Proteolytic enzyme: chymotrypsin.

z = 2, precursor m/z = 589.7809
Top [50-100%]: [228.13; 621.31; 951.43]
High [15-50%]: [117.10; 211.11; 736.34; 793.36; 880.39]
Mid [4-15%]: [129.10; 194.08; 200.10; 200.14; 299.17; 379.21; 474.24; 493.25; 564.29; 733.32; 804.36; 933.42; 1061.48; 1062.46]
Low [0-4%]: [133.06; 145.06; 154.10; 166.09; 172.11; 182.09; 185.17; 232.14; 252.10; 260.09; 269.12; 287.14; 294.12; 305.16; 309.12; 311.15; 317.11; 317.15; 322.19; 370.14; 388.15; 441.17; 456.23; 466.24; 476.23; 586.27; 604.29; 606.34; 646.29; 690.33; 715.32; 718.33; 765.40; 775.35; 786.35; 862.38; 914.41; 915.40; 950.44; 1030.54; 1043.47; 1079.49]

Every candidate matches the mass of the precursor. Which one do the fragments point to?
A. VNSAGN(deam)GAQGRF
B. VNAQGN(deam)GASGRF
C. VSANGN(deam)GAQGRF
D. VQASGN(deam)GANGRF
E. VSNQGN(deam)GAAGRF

(D)

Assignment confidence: 99%
Fragment ions:
y(1)+ +F: 166.09
y(2)+ +R: 322.19
y(3)+ +G: 379.21
y(4)+ +N: 493.25
y(5)+ +A: 564.29
y(6)+ +G: 621.31
y(7)+ +N(deam): 736.34
y(8)+ +G: 793.36
y(9)+ +S: 880.39
y(10)+ +A: 951.43
y(11)+ +Q: 1079.49
b(2)+ +VQ: 228.13
b(3)+ +A: 299.17
y(2)-NH3+: 305.16
y(6)-NH3+: 604.29
y(9)-H2O+: 862.38
y(10)-H2O+: 933.42
y(11)-H2O+: 1061.48
y(11)-NH3+: 1062.46
b(2)-NH3+: 211.11
a(2)+: 200.14
SG internal: 145.06
QA-CO internal: 172.11
QA internal: 200.10
SGN(deam) internal: 260.09
QAS-H2O internal: 269.12
QAS internal: 287.14
SGN(deam)G internal: 317.11